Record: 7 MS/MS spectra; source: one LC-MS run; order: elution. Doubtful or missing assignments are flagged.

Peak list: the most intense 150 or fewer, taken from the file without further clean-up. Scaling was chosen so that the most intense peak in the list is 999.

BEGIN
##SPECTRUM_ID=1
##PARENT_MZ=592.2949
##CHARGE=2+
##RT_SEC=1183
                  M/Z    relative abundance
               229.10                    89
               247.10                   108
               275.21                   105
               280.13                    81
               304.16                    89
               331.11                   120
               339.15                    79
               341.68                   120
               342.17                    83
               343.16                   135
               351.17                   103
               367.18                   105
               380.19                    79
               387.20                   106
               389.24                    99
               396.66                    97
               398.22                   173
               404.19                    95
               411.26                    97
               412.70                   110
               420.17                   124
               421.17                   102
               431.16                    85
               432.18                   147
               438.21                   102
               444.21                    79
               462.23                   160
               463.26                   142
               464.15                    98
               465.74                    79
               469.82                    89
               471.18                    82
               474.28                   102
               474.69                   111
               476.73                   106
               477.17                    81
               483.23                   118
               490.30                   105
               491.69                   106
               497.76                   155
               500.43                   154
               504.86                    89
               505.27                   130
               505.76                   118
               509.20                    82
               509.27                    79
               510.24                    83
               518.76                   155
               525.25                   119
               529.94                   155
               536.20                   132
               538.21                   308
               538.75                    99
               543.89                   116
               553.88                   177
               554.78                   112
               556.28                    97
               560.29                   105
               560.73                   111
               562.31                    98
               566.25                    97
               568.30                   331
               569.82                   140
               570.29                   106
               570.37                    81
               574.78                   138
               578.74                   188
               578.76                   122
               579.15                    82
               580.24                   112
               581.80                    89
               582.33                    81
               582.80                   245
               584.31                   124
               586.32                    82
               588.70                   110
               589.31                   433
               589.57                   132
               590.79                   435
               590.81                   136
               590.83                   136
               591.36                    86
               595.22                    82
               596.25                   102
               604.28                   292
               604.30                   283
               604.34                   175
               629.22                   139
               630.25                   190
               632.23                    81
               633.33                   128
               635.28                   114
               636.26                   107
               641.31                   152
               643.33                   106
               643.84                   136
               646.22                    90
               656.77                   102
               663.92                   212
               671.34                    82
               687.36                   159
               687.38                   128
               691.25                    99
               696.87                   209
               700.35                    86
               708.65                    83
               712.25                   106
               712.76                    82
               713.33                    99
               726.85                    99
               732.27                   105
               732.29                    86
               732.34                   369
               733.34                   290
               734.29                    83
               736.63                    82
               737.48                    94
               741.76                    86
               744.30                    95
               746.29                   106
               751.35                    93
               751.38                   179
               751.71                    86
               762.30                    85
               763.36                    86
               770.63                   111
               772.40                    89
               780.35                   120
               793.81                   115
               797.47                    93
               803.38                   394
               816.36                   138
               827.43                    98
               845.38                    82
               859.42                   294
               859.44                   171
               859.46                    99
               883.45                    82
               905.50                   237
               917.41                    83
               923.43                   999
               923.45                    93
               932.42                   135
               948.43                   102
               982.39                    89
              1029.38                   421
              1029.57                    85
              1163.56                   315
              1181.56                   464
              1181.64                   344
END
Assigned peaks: 275.21 y2 +KK, 490.30 y4 +TN, 604.34 y5 +N, 751.38 y6 +M[+15.9949], 923.43 y8 +GD, 518.76 y9^2 +L, 580.24 b5, 687.38 y6-CH4SO, 845.38 b8-CH4SO, 510.24 b9-H2O^2
Potential peptides:
1) FLGDM[+15.9949]NTNKK (90%)
Calculated mass: 1182.5703 Da
Mass error: +4.2 ppm
Backbone bonds with an ion: 6 of 9
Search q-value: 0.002

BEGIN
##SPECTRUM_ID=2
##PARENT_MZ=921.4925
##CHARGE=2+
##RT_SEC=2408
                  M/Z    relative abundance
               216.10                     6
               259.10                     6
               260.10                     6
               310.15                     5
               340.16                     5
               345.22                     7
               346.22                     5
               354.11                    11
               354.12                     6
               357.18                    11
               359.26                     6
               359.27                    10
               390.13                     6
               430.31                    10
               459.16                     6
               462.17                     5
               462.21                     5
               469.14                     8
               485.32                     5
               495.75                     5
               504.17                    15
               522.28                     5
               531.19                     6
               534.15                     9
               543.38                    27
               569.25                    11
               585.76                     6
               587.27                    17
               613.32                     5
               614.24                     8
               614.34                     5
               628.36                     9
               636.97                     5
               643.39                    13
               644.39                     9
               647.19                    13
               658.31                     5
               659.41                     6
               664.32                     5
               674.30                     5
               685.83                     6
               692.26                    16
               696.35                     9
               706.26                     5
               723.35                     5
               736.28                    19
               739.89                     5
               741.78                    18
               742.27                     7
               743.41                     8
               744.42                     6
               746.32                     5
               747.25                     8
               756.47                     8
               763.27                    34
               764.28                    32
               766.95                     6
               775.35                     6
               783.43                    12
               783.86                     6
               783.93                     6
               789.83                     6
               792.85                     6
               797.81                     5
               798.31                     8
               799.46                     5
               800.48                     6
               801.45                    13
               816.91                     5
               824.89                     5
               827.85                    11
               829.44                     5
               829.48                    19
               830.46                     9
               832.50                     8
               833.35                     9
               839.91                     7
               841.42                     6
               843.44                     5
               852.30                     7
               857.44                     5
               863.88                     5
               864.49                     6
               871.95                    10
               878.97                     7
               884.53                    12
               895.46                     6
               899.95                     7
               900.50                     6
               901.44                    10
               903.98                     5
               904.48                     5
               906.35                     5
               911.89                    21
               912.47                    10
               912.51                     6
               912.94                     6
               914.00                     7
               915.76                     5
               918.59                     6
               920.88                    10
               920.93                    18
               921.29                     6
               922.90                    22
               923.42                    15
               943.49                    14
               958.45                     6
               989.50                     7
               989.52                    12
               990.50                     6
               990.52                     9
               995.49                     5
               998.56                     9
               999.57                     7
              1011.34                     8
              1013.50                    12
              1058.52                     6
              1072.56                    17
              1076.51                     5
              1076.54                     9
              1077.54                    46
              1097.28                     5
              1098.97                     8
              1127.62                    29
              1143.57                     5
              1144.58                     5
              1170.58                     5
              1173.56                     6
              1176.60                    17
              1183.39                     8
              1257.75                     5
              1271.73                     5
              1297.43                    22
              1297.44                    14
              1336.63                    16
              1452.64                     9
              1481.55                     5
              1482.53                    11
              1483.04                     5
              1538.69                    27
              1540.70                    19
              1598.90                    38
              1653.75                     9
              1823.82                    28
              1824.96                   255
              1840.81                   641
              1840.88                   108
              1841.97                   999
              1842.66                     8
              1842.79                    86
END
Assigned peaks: 345.22 y3 +LGR, 643.39 y6 +NAL, 756.47 y7 +I, 884.53 y8 +Q, 998.56 y9 +N, 1127.62 y10 +E, 628.36 y11^2 +K, 743.41 y13^2 +TE, 1598.90 y14 +I, 357.18 b3 +QDI, 587.27 b5 +TE, 958.45 b8 +KEN, 340.16 b3-NH3, 569.25 b5-H2O, 216.10 a2, 912.47 prec-H2O^2, 1841.97 prec, 999.57 y9 isotope
Potential peptides:
1) QDITEKENQINALLGR (90%)
Calculated mass: 1840.9643 Da
Mass error: +3.3 ppm
Backbone bonds with an ion: 9 of 15
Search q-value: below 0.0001

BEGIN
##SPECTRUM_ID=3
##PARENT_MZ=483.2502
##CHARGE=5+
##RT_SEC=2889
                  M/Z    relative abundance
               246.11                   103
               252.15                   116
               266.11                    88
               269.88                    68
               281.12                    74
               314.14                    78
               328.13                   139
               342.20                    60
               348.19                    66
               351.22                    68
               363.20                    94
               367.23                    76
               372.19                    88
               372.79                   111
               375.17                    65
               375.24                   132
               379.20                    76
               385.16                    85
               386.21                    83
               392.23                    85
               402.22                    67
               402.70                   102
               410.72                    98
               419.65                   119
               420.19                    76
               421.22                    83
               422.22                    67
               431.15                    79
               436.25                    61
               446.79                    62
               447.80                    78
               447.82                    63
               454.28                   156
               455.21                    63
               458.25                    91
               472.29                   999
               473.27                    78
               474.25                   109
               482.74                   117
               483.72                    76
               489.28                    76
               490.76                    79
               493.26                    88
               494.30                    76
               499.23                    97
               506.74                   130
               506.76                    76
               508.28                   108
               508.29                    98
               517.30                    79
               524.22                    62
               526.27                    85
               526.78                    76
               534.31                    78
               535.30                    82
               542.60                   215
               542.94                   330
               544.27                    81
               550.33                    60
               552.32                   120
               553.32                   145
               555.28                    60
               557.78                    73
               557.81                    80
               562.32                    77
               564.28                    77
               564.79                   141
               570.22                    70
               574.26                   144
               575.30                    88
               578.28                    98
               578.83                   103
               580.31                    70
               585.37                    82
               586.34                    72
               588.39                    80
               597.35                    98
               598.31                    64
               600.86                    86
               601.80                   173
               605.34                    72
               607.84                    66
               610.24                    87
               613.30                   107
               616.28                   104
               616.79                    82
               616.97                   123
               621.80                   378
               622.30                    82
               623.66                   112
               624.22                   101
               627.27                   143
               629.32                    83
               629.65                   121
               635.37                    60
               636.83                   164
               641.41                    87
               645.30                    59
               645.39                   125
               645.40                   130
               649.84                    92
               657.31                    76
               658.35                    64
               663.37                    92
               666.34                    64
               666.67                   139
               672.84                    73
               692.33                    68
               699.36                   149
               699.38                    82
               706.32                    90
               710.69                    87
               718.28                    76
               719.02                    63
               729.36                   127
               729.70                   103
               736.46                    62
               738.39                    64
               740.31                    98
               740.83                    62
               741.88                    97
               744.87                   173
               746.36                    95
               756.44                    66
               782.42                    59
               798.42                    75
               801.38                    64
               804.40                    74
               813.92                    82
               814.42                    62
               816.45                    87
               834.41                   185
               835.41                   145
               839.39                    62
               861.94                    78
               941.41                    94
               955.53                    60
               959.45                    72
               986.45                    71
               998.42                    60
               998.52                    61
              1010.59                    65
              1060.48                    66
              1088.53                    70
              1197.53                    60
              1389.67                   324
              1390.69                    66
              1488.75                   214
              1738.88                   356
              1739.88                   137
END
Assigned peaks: 517.30 y5, 645.40 y6 +K, 998.52 y9 +ESH, 564.28 y10^2 +E, 621.80 y11^2 +D, 1389.67 y12 +F, 1488.75 y13 +V, 744.87 y13^2, 542.60 y14^3 +H, 1738.88 y15 +I, 629.32 y16^3 +F, 729.36 y19^3 +GNE, 386.21 y4-H2O, 490.76 y9-H2O^2, 555.28 y10-H2O^2, 804.40 y14-H2O^2, 699.36 b12-NH3^2, 542.94 y14^3 isotope, 622.30 y11^2 isotope, 629.65 y16^3 isotope, 729.70 y19^3 isotope, 1739.88 y15 isotope
Potential peptides:
1) IIGNEFIHVFDEESHKIEGAK (99%)
Calculated mass: 2411.2121 Da
Mass error: +1.0 ppm
Backbone bonds with an ion: 11 of 20
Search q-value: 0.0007

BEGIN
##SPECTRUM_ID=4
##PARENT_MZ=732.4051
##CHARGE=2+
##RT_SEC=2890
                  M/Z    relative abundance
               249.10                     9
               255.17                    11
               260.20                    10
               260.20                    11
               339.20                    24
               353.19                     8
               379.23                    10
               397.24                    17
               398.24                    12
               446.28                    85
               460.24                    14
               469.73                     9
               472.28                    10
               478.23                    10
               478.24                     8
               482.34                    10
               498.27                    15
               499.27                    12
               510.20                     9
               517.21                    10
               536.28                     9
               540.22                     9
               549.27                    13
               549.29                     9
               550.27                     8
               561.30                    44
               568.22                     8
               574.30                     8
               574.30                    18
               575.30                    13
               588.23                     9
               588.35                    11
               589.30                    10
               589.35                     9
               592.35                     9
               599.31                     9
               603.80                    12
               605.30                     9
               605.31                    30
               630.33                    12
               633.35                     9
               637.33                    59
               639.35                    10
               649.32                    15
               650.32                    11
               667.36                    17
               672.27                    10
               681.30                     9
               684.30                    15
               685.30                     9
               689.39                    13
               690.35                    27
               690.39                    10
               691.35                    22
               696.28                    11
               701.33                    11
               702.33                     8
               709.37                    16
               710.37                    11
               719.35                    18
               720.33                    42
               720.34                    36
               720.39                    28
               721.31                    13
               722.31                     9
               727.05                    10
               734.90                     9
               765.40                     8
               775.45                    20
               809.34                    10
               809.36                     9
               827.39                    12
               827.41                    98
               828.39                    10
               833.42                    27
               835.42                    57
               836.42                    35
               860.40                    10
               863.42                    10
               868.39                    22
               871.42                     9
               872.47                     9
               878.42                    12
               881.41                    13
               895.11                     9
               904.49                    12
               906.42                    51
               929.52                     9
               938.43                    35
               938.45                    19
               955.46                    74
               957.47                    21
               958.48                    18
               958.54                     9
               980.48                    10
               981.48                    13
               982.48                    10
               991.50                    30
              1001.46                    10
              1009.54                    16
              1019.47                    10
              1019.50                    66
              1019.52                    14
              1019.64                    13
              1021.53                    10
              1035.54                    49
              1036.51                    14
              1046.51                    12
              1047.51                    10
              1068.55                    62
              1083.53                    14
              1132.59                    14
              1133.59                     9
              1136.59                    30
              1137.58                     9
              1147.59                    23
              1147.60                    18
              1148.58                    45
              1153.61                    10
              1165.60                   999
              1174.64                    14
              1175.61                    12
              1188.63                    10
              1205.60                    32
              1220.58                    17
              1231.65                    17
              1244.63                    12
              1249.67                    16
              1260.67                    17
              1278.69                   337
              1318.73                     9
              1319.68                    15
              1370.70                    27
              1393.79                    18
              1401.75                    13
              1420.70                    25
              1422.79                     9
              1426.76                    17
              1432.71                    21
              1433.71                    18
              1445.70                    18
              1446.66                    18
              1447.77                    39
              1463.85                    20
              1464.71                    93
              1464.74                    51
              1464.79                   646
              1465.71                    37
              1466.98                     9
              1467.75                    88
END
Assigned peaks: 260.20 y2 +IK, 633.35 y5 +PEF, 720.39 y6 +S, 835.42 y7 +D, 1035.54 y9 +SI, 1136.59 y10 +T, 1249.67 y11 +L, 1231.65 y11-H2O, 667.36 y12-NH3^2, 836.42 y7 isotope
Potential peptides:
1) ITLTSIDSPEFIK (90%)
Calculated mass: 1462.7919 Da
Mass error: +2.6 ppm
Backbone bonds with an ion: 7 of 12
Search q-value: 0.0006

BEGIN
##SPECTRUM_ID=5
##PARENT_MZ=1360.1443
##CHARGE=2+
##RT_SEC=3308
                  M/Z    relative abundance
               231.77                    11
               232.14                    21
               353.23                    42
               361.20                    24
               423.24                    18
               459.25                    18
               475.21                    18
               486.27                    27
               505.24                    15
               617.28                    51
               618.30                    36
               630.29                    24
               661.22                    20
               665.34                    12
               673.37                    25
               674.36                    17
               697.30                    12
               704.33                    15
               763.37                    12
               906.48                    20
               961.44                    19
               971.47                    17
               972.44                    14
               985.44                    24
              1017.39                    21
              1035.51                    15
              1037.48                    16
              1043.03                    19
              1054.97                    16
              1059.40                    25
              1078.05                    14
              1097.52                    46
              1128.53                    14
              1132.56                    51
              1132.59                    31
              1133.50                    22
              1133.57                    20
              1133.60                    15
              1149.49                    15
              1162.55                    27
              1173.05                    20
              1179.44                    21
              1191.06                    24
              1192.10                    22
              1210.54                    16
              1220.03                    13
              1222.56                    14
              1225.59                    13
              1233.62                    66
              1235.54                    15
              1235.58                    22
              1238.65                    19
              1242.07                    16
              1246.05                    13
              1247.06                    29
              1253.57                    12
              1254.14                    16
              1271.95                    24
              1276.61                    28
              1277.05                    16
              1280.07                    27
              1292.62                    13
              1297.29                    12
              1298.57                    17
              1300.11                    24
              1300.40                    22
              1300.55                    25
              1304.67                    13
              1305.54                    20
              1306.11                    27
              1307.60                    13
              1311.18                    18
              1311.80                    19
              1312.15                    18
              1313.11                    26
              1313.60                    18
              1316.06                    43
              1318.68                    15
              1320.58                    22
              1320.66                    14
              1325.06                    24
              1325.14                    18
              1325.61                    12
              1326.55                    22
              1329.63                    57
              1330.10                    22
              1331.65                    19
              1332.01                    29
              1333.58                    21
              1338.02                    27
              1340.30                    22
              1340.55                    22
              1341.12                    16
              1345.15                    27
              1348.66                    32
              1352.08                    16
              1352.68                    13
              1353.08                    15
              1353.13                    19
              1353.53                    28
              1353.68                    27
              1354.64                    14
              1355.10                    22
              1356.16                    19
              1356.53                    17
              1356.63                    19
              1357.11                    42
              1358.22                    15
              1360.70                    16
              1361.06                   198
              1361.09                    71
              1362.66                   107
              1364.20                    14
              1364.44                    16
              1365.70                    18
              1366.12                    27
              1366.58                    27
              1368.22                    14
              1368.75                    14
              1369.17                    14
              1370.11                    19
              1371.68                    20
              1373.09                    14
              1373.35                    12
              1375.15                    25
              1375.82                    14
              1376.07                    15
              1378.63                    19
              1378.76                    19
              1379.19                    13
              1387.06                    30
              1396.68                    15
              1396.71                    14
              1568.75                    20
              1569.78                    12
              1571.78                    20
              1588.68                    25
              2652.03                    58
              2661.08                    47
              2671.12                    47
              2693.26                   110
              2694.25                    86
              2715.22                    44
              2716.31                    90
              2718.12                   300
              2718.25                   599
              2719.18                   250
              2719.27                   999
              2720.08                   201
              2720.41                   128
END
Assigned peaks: 232.14 y2 +GR, 673.37 y6, 1035.51 y9 +YQA, 1132.56 y10 +P, 1233.62 y11 +T, 1396.68 y12 +Y, 1568.75 y14 +TA, 1173.05 y20^2, 618.30 b5, 1133.50 b9-H2O, 1235.54 b10-NH3, 2719.27 prec, 1133.57 y10 isotope
Potential peptides:
1) NIFENPSWYTAYTPYQAEIAQGR (90%)
Calculated mass: 2718.2714 Da
Mass error: +1.0 ppm
Backbone bonds with an ion: 9 of 22
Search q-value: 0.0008

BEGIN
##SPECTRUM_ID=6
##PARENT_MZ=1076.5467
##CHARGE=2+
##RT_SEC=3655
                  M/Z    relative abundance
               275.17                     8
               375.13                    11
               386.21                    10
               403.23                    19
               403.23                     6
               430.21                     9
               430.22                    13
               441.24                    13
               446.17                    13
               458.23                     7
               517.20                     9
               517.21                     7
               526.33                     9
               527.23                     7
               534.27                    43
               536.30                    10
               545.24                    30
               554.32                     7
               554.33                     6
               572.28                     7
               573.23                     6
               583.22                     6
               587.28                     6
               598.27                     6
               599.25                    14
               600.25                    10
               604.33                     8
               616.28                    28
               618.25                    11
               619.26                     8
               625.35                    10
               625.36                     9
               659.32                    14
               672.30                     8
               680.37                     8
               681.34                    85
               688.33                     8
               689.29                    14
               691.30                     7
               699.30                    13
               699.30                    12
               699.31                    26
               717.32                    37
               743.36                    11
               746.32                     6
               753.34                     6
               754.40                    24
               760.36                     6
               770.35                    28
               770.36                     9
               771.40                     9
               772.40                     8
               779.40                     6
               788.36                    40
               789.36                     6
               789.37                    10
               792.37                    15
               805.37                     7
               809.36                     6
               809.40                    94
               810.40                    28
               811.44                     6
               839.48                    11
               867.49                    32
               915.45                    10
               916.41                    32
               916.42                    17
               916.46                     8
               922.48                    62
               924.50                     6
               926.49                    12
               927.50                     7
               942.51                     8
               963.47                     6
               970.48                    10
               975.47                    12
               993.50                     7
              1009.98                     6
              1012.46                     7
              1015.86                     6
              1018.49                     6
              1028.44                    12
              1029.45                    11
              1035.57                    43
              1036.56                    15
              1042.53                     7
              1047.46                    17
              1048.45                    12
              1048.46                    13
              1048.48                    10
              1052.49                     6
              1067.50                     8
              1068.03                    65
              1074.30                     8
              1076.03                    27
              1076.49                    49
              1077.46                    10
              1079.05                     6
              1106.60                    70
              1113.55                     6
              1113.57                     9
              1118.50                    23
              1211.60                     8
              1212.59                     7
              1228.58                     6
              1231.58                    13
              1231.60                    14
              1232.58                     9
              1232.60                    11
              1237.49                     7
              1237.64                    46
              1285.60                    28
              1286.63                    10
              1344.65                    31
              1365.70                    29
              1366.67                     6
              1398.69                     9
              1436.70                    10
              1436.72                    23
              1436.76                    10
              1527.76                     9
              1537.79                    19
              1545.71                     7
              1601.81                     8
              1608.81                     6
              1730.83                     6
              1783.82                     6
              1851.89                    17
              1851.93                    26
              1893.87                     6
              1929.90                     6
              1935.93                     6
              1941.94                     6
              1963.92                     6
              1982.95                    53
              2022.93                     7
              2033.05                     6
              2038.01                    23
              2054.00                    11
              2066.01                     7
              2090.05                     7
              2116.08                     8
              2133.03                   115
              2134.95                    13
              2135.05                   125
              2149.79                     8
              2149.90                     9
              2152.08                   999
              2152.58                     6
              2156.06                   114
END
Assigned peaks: 572.28 y4, 659.32 y5 +S, 942.51 y8 +GLL, 1113.57 y10 +GN, 1285.60 y12 +GD, 1398.69 y13 +L, 1527.76 y14 +E, 1941.94 y18, 441.24 b4, 554.32 b5 +I, 625.36 b6 +A, 754.40 b7 +E, 867.49 b8 +L, 924.50 b9 +G, 536.30 b5-H2O, 526.33 a5, 1068.03 prec-NH3^2
Potential peptides:
1) LPETIAELGDGNGLLSSYFR (60%)
Likely also present: VAMQDATAQMALLQFMQAGK, 2+, precursor 1077.04. Ions: 275.17 y3, 403.23 y4, 545.24 b5, 616.28 b6, 681.34 y6, 717.32 b7, 788.36 b8, 809.40 y7, 916.42 b9, 922.48 y8, 1035.57 y9, 1047.46 b10, 1106.60 y10, 1118.50 b11, 1231.58 b12, 1237.64 y11, 1365.70 y12, 1537.79 y14, 1982.95 y18, 2054.00 y19

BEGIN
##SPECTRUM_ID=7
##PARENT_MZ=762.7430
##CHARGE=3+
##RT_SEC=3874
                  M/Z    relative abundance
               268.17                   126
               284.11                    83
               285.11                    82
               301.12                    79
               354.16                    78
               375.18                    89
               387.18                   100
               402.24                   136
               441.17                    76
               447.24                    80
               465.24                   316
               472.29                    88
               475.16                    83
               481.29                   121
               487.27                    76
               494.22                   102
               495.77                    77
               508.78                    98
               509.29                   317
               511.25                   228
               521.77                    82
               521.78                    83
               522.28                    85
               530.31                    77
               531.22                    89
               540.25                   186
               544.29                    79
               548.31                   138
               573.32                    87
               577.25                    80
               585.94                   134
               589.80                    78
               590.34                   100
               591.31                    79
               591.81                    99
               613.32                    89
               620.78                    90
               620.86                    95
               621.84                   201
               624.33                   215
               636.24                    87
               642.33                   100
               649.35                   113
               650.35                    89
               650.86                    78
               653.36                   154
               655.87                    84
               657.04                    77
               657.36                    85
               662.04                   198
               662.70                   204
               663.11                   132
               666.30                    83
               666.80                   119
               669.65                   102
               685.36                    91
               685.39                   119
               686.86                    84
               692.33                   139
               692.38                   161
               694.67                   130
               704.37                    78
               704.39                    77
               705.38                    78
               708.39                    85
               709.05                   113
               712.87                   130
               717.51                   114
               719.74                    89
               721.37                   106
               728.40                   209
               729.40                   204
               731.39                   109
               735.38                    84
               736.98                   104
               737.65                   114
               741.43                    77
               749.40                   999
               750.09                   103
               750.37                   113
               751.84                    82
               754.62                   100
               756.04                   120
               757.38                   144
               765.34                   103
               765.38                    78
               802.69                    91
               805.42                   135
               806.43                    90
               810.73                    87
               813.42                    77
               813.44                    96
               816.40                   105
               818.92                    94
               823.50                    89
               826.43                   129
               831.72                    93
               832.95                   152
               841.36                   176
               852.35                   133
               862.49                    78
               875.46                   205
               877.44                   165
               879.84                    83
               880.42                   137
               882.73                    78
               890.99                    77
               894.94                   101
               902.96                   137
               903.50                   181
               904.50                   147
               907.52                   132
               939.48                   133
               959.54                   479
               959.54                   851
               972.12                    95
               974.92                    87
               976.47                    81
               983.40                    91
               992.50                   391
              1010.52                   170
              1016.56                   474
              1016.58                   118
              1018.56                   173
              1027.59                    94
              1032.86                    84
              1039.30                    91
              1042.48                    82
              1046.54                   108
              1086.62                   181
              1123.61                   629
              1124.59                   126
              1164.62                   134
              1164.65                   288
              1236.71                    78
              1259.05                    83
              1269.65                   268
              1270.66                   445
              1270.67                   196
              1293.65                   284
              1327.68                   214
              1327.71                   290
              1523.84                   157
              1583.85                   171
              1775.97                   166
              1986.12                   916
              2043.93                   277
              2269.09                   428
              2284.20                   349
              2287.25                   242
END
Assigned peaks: 692.38 y6, 749.40 y7 +G, 862.49 y8 +L, 959.54 y9 +P, 1016.56 y10 +G, 508.78 y10^2, 1775.97 y16, 1986.12 y18 +PI, 719.74 y20^3 +GN, 301.12 b3 +EGN, 511.25 b5 +PI, 624.33 b6 +L, 1010.52 b9 +KEE, 1123.61 b10 +L, 1270.67 b11 +F, 1327.68 b12 +G, 712.87 b13^2 +P, 494.22 b5-NH3, 992.50 b9-H2O, 704.37 b13-NH3^2
Potential peptides:
1) EGNPILKEELFGPLGMVMIAK (99%)
Calculated mass: 2285.2163 Da
Mass error: -4.0 ppm
Backbone bonds with an ion: 11 of 20
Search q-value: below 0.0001

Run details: Sampled organism(s): Chryseobacterium nematophagum. Recorded for this sample: material: culture supernatant (secreted proteins); time: overnight culture; extract: TCA precipitation. Digestion protease: trypsin. The experiment used timsTOF HT as its mass spectrometer.